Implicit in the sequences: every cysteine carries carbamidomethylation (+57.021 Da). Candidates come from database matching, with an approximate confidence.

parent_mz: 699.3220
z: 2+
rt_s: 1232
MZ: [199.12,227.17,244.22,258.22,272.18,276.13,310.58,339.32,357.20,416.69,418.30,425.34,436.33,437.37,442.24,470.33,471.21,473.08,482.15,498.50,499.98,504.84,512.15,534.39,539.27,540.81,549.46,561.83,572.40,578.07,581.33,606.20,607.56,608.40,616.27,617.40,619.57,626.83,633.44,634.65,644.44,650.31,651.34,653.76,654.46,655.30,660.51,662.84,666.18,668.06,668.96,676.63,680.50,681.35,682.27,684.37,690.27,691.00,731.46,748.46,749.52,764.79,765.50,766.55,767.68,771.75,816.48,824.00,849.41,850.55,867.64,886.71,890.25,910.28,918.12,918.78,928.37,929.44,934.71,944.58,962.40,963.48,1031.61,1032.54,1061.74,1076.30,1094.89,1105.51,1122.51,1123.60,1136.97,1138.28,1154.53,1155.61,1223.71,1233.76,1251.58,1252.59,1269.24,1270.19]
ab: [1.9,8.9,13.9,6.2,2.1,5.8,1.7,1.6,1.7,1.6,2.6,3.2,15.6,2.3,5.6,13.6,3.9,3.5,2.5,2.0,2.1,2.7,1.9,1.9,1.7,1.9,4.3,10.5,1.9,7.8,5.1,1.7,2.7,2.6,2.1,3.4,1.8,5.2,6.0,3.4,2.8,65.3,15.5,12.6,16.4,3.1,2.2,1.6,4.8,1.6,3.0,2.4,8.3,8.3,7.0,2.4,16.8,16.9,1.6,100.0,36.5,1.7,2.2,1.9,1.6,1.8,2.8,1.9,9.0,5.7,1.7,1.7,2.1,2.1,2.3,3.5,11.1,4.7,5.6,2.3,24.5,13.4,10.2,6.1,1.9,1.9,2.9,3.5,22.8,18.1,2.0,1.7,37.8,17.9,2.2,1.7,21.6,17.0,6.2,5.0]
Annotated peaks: 276.13 -> y2 +EK | 436.33 -> y3 +C | 650.31 -> y5 +TL | 765.50 -> y6 +D | 928.37 -> y7 +Y | 1154.53 -> y9 +PE | 244.22 -> b2 +SR | 470.33 -> b4 +PE | 748.46 -> b6 +YD | 849.41 -> b7 +T | 962.40 -> b8 +L | 1122.51 -> b9 +C | 561.83 -> b9++ | 1251.58 -> b10 +E | 258.22 -> y2-H2O | 418.30 -> y3-H2O | 227.17 -> b2-NH3 | 616.27 -> b5-NH3 | 944.58 -> b8-H2O | 1105.51 -> b9-NH3 | 442.24 -> a4 | 690.27 -> prec-H2O++ | 437.37 -> y3 isotope | 471.21 -> b4 isotope | 651.34 -> y5 isotope | 749.52 -> b6 isotope | 850.55 -> b7 isotope | 929.44 -> y7 isotope | 963.48 -> b8 isotope | 1123.60 -> b9 isotope | 1155.61 -> y9 isotope | 1252.59 -> b10 isotope
Top candidate: SRPEYDTLCEK
Reliability: 99%
Molecular formula: C58H92N16O22S
Calculated monoisotopic mass: 1396.6293 Da
Matched intensity: 68%
Bond coverage: 8 of 10
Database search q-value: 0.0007
Observed mass: 1396.629 Da

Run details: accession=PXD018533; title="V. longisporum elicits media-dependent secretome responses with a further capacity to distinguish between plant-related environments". Taxonomy: Verticillium longisporum. Conditions of this sample: strain: Vl43; material: culture supernatant (exoproteome); medium: simulated xylem medium; time: 4 days in test medium after 4 days pre-culture. The proteins underwent trypsin digestion. The measurements used LTQ Orbitrap Velos as the mass spectrometer and CID for fragmentation. Fragment tolerance: 0.5 m/z.